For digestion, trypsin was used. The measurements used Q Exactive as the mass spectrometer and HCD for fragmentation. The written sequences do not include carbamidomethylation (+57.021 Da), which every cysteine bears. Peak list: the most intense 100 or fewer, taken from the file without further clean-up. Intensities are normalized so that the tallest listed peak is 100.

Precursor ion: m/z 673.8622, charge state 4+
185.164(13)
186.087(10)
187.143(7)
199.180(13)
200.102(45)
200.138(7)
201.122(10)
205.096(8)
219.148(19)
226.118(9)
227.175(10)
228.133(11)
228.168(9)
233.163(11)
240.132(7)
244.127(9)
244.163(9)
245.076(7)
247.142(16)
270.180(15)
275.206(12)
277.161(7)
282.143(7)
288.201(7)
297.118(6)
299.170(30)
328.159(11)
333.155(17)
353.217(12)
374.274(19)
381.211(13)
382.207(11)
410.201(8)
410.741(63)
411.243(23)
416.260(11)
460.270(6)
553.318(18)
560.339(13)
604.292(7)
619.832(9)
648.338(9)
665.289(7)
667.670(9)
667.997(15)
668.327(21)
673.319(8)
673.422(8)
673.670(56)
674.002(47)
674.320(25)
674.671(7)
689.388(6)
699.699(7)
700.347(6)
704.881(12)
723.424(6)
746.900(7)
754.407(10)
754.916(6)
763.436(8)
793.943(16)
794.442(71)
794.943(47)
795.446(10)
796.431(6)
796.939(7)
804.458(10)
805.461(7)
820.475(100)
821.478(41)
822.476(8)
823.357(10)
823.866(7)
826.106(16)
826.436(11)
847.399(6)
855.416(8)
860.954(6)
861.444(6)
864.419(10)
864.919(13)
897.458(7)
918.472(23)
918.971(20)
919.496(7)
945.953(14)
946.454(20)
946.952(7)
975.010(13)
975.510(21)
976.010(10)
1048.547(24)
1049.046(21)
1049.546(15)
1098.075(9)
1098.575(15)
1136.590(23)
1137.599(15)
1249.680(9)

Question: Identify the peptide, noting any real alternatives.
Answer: AQQGIVFLDEVDKIGCVPGIHQLR
P(correct): 0.99

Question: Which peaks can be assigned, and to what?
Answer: 288.201 [y2] | 416.260 [y3] | 553.318 [y4] | 277.161 [y4²⁺] | 723.424 [y6] | 820.475 [y7] | 410.741 [y7²⁺] | 460.270 [y8²⁺] | 1136.590 [y10] | 1249.680 [y11] | 689.388 [y12²⁺] | 746.900 [y13²⁺] | 796.431 [y14²⁺] | 860.954 [y15²⁺] | 918.472 [y16²⁺] | 975.010 [y17²⁺] | 1048.547 [y18²⁺] | 1098.075 [y19²⁺] | 200.102 [b2] | 328.159 [b3] | 270.180 [int. GIV] | 299.170 [int. QGI] | 411.243 [y7²⁺ 13C] | 796.939 [y14²⁺ 13C] | 821.478 [y7 13C] | 822.476 [y7 13C2] | 918.971 [y16²⁺ 13C] | 975.510 [y17²⁺ 13C] | 976.010 [y17²⁺ 13C2] | 1049.046 [y18²⁺ 13C] | 1049.546 [y18²⁺ 13C2] | 1098.575 [y19²⁺ 13C] | 1137.599 [y10 13C]

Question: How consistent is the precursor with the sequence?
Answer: Theoretical m/z = 673.8614, thus error = +1.1 ppm.

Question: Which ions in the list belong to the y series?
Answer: y2, y3, y4, y6, y7, y8, y10, y11, y12, y13, y14, y15, y16, y17, y18 and y19.

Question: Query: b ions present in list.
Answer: b2 and b3.

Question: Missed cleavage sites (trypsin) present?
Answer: 1, after K13.